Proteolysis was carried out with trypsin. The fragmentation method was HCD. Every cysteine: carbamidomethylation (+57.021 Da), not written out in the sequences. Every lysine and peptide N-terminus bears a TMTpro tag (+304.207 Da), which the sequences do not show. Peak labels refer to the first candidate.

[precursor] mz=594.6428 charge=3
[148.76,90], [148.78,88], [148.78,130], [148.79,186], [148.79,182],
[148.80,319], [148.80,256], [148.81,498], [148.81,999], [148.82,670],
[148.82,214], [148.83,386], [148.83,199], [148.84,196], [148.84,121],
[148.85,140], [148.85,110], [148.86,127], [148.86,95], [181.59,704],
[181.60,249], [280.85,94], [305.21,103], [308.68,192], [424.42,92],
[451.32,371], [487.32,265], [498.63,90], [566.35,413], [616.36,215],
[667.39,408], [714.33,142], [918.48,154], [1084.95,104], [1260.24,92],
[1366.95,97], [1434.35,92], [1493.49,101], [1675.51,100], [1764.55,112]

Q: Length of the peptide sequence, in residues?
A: Residues: 10.

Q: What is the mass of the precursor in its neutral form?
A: Computed: 1780.907 Da. Method: (m/z − 1.00728) × 3.

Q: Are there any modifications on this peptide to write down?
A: Yes. Present: phosphorylation on S1.

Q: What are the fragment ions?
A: 305.21 intact tag; 451.32 y1+; 487.32 b2-H3PO4+; 566.35 y2+; 616.36 b3-H3PO4+; 667.39 y3+; 714.33 b3+; 918.48 b6-H3PO4+

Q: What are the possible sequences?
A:
1. S[Phospho]LESTNVTDK: 99%

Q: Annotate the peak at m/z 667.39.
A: m/z: 667.39 | Ion: y3+ | Description: the last 3 residues (TDK), charge 1+